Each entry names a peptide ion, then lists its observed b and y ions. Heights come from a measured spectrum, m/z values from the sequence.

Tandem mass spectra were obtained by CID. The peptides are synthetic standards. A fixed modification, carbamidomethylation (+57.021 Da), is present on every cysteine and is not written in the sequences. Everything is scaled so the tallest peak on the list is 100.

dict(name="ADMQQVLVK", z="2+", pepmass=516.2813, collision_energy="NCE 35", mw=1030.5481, m_z=np.array([423.25, 885.45, 586.39, 714.45, 359.27, 786.38, 246.18, 845.49, 458.33, 673.30, 480.76, 574.23, 446.17, 318.11, 147.11, 187.07, 357.73, 960.52]), RelativeIntensity=np.array([100, 58, 42, 39, 32, 30, 27, 22, 21, 20, 11, 11, 10, 6, 5, 5, 1, 1]), annotation=["y7++", "b8", "y5", "y6", "y3", "b7", "y2", "y7", "y4", "b6", "y8++", "b5", "b4", "b3", "y1", "b2", "y6++", "y8"])

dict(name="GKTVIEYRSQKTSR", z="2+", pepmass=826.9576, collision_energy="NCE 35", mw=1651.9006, m_z=np.array([706.38, 1025.55, 513.28, 947.53, 734.40, 791.43, 1290.72, 683.88, 1162.62, 628.37, 696.39, 1478.80, 619.35, 491.29, 645.86, 798.45, 363.20, 386.24, 499.32, 474.27, 1034.56, 1391.76, 262.15, 287.17, 577.80, 634.34, 1267.68, 862.49, 1154.59, 431.75]), RelativeIntensity=np.array([100, 86, 82, 45, 36, 27, 27, 23, 23, 20, 20, 20, 18, 16, 16, 14, 11, 11, 11, 9, 9, 9, 7, 7, 7, 7, 7, 5, 5, 2]), annotation=["y6", "y8", "y8++", "b8", "y12++", "b7", "b11", "y11++", "b10", "b6", "b12++", "b13", "y5", "y4", "b11++", "y13++", "y3", "b4", "b5", "b8++", "b9", "b12", "y2", "b3", "y9++", "y10++", "y10", "y7", "y9", "y7++"])

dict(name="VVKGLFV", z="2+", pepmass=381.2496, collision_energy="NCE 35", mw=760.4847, m_z=np.array([563.36, 644.41, 199.14, 265.15, 662.42, 497.34, 322.71, 118.09, 435.26, 327.24]), RelativeIntensity=np.array([100, 56, 28, 15, 14, 13, 11, 10, 2, 1]), annotation=["y5", "b6", "b2", "y2", "y6", "b5", "b6++", "y1", "y4", "b3"])

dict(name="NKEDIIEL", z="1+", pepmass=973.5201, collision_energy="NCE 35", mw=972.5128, m_z=np.array([713.38, 842.43, 600.30, 487.21, 859.48, 372.19, 731.38, 374.23]), RelativeIntensity=np.array([100, 84, 53, 13, 11, 8, 4, 2]), annotation=["b6", "b7", "b5", "b4", "y7", "b3", "y6", "y3"])

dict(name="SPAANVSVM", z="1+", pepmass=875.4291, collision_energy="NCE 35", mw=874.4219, m_z=np.array([691.34, 540.28, 726.38, 627.31, 441.21, 549.27, 620.31, 327.17, 435.23, 336.16]), RelativeIntensity=np.array([100, 73, 63, 20, 13, 4, 4, 3, 2, 1]), annotation=["y7", "b6", "b8", "b7", "b5", "y5", "y6", "b4", "y4", "y3"])

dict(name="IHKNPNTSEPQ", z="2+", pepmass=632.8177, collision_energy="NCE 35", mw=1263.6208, m_z=np.array([1021.51, 244.13, 1014.49, 576.28, 772.35, 493.29, 559.78, 886.39, 251.15, 805.43, 892.46, 511.26, 379.25, 704.38, 561.25, 460.20, 373.17, 403.22]), RelativeIntensity=np.array([100, 53, 50, 33, 32, 23, 20, 19, 18, 14, 10, 9, 7, 7, 5, 4, 2, 1]), annotation=["b9", "y2", "y9", "y10++", "y7", "b4", "b10++", "y8", "b2", "b7", "b8", "b9++", "b3", "b6", "y5", "y4", "y3", "b7++"])

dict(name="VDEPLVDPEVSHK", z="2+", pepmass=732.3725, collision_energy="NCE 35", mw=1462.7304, m_z=np.array([560.80, 696.37, 811.39, 625.32, 768.38, 653.35, 1120.60, 910.46, 659.32, 554.28, 1317.63, 371.20, 994.47, 455.74, 470.27, 1023.55, 1093.54, 682.84, 344.15, 599.31, 865.43, 284.17, 512.28, 1249.64, 441.20, 1180.57, 215.10, 406.20]), RelativeIntensity=np.array([100, 90, 66, 47, 30, 27, 26, 25, 19, 18, 11, 10, 10, 8, 8, 7, 7, 6, 5, 5, 4, 3, 3, 3, 2, 2, 1, 1]), annotation=["y10++", "y6", "y7", "y11++", "b7", "b6", "y10", "y8", "b12++", "b5", "b12", "y3", "b9", "y8++", "y4", "y9", "b10", "y12++", "b3", "y5", "b8", "y2", "y9++", "y11", "b4", "b11", "b2", "y7++"])

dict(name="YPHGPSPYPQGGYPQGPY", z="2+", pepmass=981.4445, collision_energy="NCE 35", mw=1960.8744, m_z=np.array([1401.62, 561.27, 899.40, 1063.48, 842.38, 813.87, 899.91, 1124.52, 562.76, 1323.60, 1626.73, 1238.56, 1683.76, 890.91, 639.29, 838.37, 1181.54, 724.33, 336.16, 1564.71, 1498.68, 398.18, 701.31, 781.35, 851.39, 279.13, 749.84]), RelativeIntensity=np.array([100, 55, 39, 34, 25, 24, 12, 12, 10, 9, 9, 8, 8, 7, 6, 6, 6, 5, 4, 4, 3, 2, 2, 2, 2, 1, 1]), annotation=["b13", "y5", "b8", "y10", "b16++", "b15++", "y17++", "b10", "b10++", "y12", "b15", "b12", "b16", "b17++", "b6", "y8", "b11", "y6", "y3", "y15", "b14", "b3", "b13++", "y7", "y16++", "y2", "b14++"])

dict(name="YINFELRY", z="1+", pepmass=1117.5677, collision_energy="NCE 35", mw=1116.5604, m_z=np.array([954.50, 936.49, 451.27, 391.20, 667.31, 727.38, 780.39, 841.42, 538.27, 580.31]), RelativeIntensity=np.array([100, 27, 17, 8, 5, 4, 3, 3, 2, 2]), annotation=["y7", "b7", "y3", "b3", "b5", "y5", "b6", "y6", "b4", "y4"])

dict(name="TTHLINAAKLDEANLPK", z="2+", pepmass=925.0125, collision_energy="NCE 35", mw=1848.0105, m_z=np.array([1283.70, 1605.86, 823.96, 1396.78, 1098.62, 1178.65, 671.37, 899.48, 803.43, 822.45, 1027.58, 1169.65, 453.25, 751.41, 786.40, 566.33, 1307.70, 746.89, 1509.86, 1492.78, 542.33, 340.16, 680.37, 1063.63, 755.44, 950.54, 851.96, 1378.73, 874.49, 357.25, 654.35, 471.29, 549.81, 689.87, 698.89, 642.35, 1646.92]), RelativeIntensity=np.array([100, 76, 71, 61, 52, 49, 46, 46, 41, 40, 39, 35, 34, 34, 34, 30, 21, 20, 20, 19, 17, 16, 16, 16, 13, 13, 12, 12, 8, 7, 6, 5, 5, 4, 4, 1, 1]), annotation=["y12", "b15", "y15++", "y13", "y10", "b11", "y6", "y8", "b15++", "b8", "y9", "y11", "b4", "b7", "y7", "b5", "b12", "b14++", "y14", "b14", "y5", "b3", "b6", "b10", "y14++", "b9", "b16++", "b13", "y16++", "y3", "b12++", "y4", "y10++", "b13++", "y13++", "y12++", "y15"])